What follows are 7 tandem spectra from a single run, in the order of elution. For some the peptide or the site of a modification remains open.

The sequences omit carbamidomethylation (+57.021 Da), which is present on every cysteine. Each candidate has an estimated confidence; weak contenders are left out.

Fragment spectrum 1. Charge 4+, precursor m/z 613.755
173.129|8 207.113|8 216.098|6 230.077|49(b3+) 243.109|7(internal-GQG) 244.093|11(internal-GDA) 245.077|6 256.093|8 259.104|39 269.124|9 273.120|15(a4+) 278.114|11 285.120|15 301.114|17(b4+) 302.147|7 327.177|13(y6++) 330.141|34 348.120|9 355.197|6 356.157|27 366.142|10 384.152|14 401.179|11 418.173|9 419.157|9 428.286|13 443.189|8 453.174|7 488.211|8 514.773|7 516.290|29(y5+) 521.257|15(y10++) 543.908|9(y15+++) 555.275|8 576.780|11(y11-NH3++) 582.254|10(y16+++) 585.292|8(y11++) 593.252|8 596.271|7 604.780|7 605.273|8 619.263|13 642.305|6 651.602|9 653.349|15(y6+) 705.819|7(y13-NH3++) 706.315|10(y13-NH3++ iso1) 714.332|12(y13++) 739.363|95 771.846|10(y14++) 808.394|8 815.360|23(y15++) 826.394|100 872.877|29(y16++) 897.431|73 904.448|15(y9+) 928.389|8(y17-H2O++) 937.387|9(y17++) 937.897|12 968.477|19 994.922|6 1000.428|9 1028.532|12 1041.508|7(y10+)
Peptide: GGDAYNEDSDEEQHGGHHGQGVR at M+1 0.95; else GGDAYN(+0.98)EDSDEEQHGGHHGQGVR 0.05
Molecular formula: C97H139N35O41
Share of listed intensity explained: 33%
Bonds covered: 12 of 22
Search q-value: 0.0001
Neutral mass: 2450.991 Da (M+1 peak)

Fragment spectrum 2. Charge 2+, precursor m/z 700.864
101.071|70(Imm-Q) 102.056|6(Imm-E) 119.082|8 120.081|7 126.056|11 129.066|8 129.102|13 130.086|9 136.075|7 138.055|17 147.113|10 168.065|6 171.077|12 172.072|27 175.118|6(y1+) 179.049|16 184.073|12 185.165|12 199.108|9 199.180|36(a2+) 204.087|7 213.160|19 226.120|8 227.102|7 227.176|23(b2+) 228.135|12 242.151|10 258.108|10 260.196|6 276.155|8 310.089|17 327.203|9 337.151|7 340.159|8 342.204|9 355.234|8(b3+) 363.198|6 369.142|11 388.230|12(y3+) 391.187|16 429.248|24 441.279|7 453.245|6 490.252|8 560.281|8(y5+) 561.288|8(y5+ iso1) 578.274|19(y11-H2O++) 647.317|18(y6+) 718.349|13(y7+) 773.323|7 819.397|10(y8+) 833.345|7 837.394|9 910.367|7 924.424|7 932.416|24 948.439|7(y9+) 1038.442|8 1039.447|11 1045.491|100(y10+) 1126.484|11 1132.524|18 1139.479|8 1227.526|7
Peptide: LLQPETASGDVNR at M+1 0.99
Molecular formula: C58H98N18O22
Share of listed intensity explained: 40%
Bonds covered: 9 of 12
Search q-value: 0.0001
Neutral mass: 1399.713 Da (M+1 peak)

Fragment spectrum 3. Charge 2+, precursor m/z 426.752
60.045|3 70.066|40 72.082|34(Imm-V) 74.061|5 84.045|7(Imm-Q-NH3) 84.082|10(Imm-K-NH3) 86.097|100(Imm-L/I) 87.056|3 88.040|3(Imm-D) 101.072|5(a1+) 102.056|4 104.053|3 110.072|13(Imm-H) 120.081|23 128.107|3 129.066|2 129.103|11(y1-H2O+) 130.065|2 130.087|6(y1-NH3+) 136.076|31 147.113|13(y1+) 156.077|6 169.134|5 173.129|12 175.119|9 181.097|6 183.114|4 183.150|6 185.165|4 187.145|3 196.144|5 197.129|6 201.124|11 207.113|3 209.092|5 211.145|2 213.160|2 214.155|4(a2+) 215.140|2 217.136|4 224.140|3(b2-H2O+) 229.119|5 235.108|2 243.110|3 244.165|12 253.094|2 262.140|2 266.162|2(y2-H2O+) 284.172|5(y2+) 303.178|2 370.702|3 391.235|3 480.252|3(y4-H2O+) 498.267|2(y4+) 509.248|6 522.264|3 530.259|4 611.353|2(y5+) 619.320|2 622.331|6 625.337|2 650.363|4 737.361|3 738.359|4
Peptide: QIIVDHK 0.65
Neutral mass: 851.489 Da

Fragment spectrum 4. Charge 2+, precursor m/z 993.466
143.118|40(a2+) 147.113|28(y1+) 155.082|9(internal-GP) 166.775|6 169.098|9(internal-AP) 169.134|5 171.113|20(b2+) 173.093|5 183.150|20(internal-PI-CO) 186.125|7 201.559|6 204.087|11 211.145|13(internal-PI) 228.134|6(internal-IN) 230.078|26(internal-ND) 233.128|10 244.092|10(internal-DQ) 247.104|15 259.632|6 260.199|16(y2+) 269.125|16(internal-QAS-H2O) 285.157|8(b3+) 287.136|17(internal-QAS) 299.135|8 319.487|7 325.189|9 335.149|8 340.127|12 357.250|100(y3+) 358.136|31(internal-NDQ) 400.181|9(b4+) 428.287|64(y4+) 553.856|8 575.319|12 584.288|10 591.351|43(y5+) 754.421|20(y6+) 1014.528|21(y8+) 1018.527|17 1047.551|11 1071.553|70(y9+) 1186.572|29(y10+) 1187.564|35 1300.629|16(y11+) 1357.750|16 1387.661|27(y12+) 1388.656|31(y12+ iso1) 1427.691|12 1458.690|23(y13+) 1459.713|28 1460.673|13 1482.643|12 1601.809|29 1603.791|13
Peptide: GINDQASNN(+0.98)GPYYYAPIK 0.99
Molecular formula: C89H128N22O30
Share of listed intensity explained: 69%
Bonds covered: 15 of 17
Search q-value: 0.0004
Neutral mass: 1984.917 Da

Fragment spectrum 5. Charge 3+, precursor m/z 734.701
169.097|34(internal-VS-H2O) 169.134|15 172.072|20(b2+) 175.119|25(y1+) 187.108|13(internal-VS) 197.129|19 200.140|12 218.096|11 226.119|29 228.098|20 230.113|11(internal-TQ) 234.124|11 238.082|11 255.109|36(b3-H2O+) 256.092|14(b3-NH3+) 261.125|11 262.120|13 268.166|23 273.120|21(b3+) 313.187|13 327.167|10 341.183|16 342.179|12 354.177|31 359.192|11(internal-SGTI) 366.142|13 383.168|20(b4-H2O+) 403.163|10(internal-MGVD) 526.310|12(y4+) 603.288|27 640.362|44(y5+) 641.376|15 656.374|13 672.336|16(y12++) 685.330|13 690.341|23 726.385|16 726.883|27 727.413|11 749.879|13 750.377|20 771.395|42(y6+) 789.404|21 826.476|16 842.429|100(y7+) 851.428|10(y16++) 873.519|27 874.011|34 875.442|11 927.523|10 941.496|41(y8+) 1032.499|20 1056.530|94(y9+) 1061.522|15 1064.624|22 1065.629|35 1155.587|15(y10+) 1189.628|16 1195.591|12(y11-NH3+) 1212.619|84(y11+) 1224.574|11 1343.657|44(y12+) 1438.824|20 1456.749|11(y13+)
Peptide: NGTQVSGTIMGVDVAMNTHLR at M+1 0.99
Molecular formula: C90H153N29O31S2
Share of listed intensity explained: 51%
Bonds covered: 14 of 20
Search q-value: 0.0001
Neutral mass: 2201.081 Da (M+1 peak)

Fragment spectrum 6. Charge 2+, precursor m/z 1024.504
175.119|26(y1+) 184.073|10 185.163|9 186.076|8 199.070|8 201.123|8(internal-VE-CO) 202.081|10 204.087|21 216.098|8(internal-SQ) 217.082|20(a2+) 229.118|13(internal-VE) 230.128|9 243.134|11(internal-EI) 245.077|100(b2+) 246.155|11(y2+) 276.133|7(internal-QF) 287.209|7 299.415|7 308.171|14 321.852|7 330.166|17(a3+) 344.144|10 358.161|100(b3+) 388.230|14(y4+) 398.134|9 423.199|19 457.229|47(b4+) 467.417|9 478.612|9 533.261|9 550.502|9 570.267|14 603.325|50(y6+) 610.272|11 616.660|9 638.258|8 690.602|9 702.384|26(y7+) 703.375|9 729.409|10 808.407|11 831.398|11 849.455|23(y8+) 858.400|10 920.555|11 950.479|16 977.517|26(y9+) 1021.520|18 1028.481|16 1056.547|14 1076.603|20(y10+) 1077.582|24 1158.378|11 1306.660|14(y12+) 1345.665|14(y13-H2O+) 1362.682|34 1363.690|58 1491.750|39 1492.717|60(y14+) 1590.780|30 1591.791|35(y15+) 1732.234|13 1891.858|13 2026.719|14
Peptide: DEIVVEGN(+0.98)DVQFVSQAAAR 0.65
Neutral mass: 2046.993 Da

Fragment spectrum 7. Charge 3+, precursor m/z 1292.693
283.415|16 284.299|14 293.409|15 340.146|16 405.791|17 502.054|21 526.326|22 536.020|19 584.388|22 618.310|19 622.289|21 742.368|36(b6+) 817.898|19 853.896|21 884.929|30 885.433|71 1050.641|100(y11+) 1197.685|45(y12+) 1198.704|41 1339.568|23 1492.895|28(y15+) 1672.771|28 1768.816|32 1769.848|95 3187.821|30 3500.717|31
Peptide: REDLIDGTFSLSNIGNIGGTYASPVVFPPQVAIGAIGK at M+2 0.55
Neutral mass: 3875.057 Da (M+2 peak)

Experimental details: The peptides come from proteins digested with trypsin. Fragmentation was done with HCD.